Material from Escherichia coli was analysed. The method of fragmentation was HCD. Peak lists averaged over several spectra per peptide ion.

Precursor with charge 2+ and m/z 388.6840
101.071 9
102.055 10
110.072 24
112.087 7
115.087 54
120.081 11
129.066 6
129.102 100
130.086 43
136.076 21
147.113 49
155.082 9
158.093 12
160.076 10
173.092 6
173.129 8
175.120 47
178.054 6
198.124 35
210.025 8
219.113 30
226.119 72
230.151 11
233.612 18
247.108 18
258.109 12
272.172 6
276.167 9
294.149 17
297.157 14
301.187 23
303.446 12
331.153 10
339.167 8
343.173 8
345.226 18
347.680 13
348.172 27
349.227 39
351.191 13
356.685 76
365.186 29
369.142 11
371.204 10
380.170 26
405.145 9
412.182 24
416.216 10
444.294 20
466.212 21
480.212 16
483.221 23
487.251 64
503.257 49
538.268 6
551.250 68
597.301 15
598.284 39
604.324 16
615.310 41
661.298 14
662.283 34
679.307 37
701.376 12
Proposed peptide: PQADAM[Oxidation]K
Confidence: 99%
Calculated monoisotopic mass: 775.3534 Da | Share of listed intensity explained: 57% | Backbone bonds with an ion: 6 of 6 | From protein: Adenylate kinase (adk, P69441) | Protein's organism: Escherichia coli
Peak identities:
- y1, 147.11
- y2, 294.15
- y3, 365.19
- y4, 480.21
- y5, 551.25
- y6, 679.31
- b2, 226.12
- b3, 297.16
- b4, 412.18
- b5, 483.22
- y1-H2O, 129.10
- y1-NH3, 130.09
- y2-CH4SO, 230.15
- y3-CH4SO, 301.19
- y4-CH4SO, 416.22
- y5-CH4SO, 487.25
- y6-CH4SO, 615.31
- y6-H2O, 661.30
- y6-NH3, 662.28
- y6-H2O 2+, 331.15
- a2, 198.12
- precursor-CH4SO 2+, 356.69
- precursor-NH3 2+, 380.17
- int(ADA), 258.11
- int(ADAM[Oxidation]), 405.15
- Q immonium, 101.07